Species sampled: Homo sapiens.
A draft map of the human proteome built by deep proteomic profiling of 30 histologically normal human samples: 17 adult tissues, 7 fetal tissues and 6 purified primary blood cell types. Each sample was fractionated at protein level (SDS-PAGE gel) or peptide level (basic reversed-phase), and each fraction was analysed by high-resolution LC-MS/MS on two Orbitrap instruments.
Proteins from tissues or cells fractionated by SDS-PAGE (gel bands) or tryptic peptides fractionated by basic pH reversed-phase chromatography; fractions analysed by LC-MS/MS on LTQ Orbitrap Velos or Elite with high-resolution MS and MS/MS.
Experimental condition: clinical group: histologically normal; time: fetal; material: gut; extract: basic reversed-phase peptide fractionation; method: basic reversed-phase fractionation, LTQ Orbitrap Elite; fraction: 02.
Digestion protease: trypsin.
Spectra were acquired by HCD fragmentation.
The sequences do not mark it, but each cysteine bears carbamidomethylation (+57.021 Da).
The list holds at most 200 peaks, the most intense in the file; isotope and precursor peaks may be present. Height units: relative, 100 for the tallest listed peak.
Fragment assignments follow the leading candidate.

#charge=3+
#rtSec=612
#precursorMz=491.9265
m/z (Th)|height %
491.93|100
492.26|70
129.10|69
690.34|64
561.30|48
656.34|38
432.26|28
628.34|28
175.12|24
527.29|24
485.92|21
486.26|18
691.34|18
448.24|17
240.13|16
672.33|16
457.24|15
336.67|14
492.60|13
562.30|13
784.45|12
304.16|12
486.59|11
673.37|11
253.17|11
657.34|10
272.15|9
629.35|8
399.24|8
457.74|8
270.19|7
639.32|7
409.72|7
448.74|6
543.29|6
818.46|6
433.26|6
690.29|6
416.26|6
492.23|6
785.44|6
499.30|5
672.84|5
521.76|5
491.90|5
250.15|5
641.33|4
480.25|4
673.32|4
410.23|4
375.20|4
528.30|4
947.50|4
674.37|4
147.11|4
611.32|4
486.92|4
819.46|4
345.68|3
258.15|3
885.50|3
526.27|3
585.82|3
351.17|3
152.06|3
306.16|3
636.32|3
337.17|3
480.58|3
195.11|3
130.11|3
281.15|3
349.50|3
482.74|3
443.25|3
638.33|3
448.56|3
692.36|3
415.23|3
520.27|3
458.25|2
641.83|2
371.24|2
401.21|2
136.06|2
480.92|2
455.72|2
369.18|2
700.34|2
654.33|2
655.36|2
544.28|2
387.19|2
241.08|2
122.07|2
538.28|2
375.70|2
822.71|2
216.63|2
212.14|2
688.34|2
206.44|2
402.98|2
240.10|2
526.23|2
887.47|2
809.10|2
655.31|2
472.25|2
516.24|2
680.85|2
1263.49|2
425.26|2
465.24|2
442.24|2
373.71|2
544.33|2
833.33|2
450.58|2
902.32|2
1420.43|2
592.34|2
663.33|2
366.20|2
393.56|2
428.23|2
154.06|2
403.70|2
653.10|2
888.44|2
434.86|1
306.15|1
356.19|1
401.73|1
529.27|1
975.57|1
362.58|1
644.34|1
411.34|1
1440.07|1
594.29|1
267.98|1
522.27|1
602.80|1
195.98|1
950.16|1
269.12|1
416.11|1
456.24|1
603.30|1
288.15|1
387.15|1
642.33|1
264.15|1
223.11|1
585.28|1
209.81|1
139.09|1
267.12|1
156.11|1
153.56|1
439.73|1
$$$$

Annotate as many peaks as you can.
y_1 +R 175.12; y_2 +E 304.16; y_3 +K 432.26; y_3^2+ 216.63; y_4 +E 561.30; y_4^2+ 281.15; y_5 +E 690.34; y_5^2+ 345.68; y_6^2+ +K 409.72; y_8^2+ +QE 538.28; y_10^2+ +RE 680.85; b_2 +LR 270.19; b_3 +E 399.24; b_4 +Q 527.29; b_4^2+ 264.15; b_5 +E 656.34; b_7^2+ +KE 457.24; b_8^2+ +E 521.76; y_3-NH3 415.23; y_4-H2O 543.29; y_4-NH3 544.28; y_4-H2O^2+ 272.15; y_5-H2O 672.33; y_5-H2O^2+ 336.67; y_6-NH3^2+ 401.21; y_7-H2O^2+ 465.24; y_8-H2O^2+ 529.27; b_2-NH3 253.17; b_5-H2O 638.33; b_7-H2O^2+ 448.24; a_3 371.24; a_4 499.30; a_5 628.34; precursor-H2O^3+ 485.92; precursor^3+ 491.93; int EK-H2O 240.13; int EK 258.15; int EKE-H2O 369.18; int EQE 387.15; int EKE 387.19; y_5-H2O^2+ isotope 337.17; y_6^2+ isotope 410.23; y_3 isotope 433.26; b_7-H2O^2+ isotope 448.74; b_7^2+ isotope 457.74; b_7^2+ 2nd isotope 458.25; precursor-H2O^3+ isotope 486.26; precursor-H2O^3+ 2nd isotope 486.59; precursor-H2O^3+ 3rd isotope 486.92; precursor^3+ isotope 492.26; precursor^3+ 2nd isotope 492.60; b_8^2+ isotope 522.27; y_4 isotope 562.30; a_5 isotope 629.35; b_5 isotope 657.34; y_5 isotope 691.34

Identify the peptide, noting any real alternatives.
1. LREQEKEEKER [99%]

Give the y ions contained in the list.
y1, y2, y3, y4, y5, y6, y8 and y10.

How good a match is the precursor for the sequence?
Taking 491.9267 as the calculated m/z, the error equals -0.4 ppm.

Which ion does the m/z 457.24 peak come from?
m/z 457.24 is assigned as b_7^2+, that is, the first 7 residues (LREQEKE), charge 2+.

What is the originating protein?
Hepatoma-derived growth factor-related protein 2 (HDGFL2, Q7Z4V5), residues 342 to 352.